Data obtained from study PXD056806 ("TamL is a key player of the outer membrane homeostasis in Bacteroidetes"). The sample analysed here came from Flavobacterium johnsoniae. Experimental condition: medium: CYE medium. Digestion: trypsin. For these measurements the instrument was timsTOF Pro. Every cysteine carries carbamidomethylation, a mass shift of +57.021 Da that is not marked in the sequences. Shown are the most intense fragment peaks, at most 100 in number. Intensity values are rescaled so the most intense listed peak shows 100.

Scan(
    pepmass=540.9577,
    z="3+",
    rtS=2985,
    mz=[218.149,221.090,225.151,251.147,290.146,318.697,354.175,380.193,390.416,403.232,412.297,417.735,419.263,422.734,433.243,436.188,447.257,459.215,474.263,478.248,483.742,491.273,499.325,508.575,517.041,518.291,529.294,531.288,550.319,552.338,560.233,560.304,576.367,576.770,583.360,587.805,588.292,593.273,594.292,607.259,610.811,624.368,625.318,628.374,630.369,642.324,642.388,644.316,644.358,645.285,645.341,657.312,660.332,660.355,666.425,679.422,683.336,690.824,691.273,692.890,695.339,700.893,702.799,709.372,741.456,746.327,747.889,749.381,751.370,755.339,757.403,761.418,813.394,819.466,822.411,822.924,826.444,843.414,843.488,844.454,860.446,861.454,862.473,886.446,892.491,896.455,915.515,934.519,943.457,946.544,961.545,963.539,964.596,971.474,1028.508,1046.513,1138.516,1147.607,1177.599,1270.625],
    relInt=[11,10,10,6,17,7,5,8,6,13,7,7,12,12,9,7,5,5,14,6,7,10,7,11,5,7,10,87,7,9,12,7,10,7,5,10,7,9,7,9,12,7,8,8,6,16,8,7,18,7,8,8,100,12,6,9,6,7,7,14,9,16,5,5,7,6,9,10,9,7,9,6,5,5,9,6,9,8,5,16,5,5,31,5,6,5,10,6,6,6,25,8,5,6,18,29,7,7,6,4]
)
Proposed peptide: GYLLKGETVEGAIDR, 99%
PTMs: none | Error: -0.4 ppm | Explained intensity: 46% | Backbone bonds with an ion: 11 of 14 | Protein: Ribonucleoside-diphosphate reductase, alpha chain (BKM63_19655, A0A1J7BNB6)
Identified fragments:
221.090,b2+
290.146,y2+
403.232,y3+
419.263,a4+
422.734,b8-H2O++
447.257,b4+
474.263,y4+
531.288,y5+
587.805,y11++
642.324,y6-H2O+
644.358,y12++
660.332,y6+
700.893,y13++
761.418,b7+
843.414,y8-NH3+
844.454,b8-H2O+
860.446,y8+
861.454,y8+ isotope
862.473,b8+
961.545,b9+
971.474,y9-H2O+
1028.508,y10-H2O+
1046.513,y10+
1147.607,b11+